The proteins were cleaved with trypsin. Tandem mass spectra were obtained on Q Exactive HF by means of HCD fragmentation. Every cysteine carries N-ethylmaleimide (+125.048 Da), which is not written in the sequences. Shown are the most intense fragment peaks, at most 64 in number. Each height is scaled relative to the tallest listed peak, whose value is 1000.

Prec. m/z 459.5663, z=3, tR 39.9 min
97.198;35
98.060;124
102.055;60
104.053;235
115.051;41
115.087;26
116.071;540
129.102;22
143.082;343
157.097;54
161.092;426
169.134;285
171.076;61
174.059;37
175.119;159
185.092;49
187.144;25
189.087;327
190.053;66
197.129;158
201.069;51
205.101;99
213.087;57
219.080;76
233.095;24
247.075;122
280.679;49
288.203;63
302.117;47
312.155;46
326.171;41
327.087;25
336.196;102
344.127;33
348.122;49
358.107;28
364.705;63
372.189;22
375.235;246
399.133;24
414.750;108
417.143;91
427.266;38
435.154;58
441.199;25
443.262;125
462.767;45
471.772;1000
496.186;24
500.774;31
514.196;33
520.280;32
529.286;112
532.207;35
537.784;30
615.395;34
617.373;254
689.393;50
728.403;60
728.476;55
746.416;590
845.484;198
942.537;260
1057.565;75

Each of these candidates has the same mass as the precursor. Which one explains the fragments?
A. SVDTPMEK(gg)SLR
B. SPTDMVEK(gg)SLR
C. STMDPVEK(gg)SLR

The answer is C.

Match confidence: almost certain, 99%
Peak labels: 175.12 y1, 288.20 y2, 375.24 y3, 617.37 y4, 746.42 y5, 845.48 y6, 942.54 y7, 471.77 y7++, 1057.57 y8, 529.29 y8++, 189.09 b2, 435.15 b4, 532.21 b5, 728.40 y5-H2O, 364.71 y5-H2O++, 462.77 y7-H2O++, 520.28 y8-H2O++, 171.08 b2-H2O, 302.12 b3-H2O, 417.14 b4-H2O, 514.20 b5-H2O, 161.09 a2, 169.13 internal PV-CO, 185.09 internal DP-CO, 197.13 internal PV, 205.10 internal TM-CO, 213.09 internal DP, 219.08 internal MD-CO, 233.10 internal TM, 247.08 internal MD, 312.16 internal DPV, 326.17 internal PVE, 344.13 internal MDP, 348.12 internal TMD, 372.19 internal EK(gg), 441.20 internal DPVE, 443.26 internal K(gg)SL, 102.06 Imm-E, 104.05 Imm-M